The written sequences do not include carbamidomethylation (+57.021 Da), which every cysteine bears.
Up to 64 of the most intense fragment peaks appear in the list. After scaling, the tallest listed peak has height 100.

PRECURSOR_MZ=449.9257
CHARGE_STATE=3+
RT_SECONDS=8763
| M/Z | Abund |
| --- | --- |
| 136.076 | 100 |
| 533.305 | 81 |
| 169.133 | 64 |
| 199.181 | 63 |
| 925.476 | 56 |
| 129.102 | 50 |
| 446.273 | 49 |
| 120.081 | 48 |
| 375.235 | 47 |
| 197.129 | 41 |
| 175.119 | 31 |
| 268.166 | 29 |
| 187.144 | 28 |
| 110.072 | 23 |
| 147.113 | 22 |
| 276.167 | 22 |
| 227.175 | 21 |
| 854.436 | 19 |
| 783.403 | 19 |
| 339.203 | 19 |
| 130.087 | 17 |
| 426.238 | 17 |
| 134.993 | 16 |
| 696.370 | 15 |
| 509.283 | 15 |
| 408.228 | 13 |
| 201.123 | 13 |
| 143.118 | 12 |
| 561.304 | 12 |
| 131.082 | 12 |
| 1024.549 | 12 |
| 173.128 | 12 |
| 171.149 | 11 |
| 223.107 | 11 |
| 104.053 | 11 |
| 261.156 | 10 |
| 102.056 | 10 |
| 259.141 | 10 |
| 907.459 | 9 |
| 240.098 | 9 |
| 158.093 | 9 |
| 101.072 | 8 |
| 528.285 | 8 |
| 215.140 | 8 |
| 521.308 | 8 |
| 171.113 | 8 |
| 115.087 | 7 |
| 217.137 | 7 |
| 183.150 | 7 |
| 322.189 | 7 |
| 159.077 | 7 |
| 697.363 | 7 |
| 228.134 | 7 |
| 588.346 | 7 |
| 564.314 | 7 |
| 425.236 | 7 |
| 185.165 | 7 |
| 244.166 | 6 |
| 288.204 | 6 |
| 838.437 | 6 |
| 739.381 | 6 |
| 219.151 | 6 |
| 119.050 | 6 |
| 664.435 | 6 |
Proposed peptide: ILPVAASYSAVTR
Confidence: almost certain
Chemical formula: C61H102N16O18
Protein: Gamma-tubulin complex component 2 (TUBGCP2, Q9BSJ2)
Position in protein: 263-275
Protein's organism: Homo sapiens
Order not shown by the fragments: none
Matched peaks: y1+ = 175.119, y2+ = 276.167, y3+ = 375.235, y4+ = 446.273, y5+ = 533.305, y6+ = 696.370, y7+ = 783.403, y8+ = 854.436, y9+ = 925.476, y10+ = 1024.549, y11++ = 561.304, b2+ = 227.175, y1-NH3+ = 158.093, y2-NH3+ = 259.141, y9-H2O+ = 907.459, a2+ = 199.181, internal-AS-CO = 131.082, internal-VA-CO = 143.118, internal-AS = 159.077, internal-PV-CO = 169.133, internal-VA = 171.113, internal-VT-CO = 173.128, internal-PV = 197.129, internal-VT = 201.123, internal-PVA = 268.166, internal-PVAA = 339.203, internal-PVAAS = 426.238, Y immonium = 136.076

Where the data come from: The sample originates from Homo sapiens. Experimental condition: strain: HCC1937; material: cells; extract: HLA class I bound peptides (immunoprecipitation); method: Q Exactive. Fragmentation was done with HCD.